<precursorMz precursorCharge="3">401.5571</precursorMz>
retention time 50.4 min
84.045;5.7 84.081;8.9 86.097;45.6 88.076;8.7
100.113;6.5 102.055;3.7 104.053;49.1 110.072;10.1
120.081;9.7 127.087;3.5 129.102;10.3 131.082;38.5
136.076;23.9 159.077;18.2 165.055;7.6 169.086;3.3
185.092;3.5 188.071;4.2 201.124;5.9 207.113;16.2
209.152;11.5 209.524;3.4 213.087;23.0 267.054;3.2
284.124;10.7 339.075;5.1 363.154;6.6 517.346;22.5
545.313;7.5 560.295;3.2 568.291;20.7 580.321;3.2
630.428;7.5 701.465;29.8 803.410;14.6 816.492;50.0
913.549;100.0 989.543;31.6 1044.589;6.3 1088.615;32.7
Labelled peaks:
mz,ion
517.35,y4
630.43,y5
701.47,y6
816.49,y7
913.55,y8
1044.59,y9
159.08,b2
129.10,y1-H2O
131.08,a2
185.09,internal PD-CO
213.09,internal PD
284.12,internal PDA
84.08,K-NH3 immonium
86.10,L/I immonium
104.05,M immonium
ID: SAMPDAIIRTK (secure, 99%)
Formula: C51H91N15O16S
Theoretical neutral mass: 1201.6489 Da
Explained intensity: 63%
Source protein: Low-density lipoprotein receptor-related protein 11 (LRP11, Q86VZ4)
Location: 98-108
Order taken from the database: S1-A2, I8-K11

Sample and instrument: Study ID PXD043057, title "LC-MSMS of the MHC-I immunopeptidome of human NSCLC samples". The sample derives from Homo sapiens. Conditions of this sample: material: lung tumor tissue; clinical group: non-small cell lung carcinoma; extract: MHC class I immunoprecipitation (W6/32), eluted peptides. No protease was added before measurement. MS/MS acquired on orbitrap.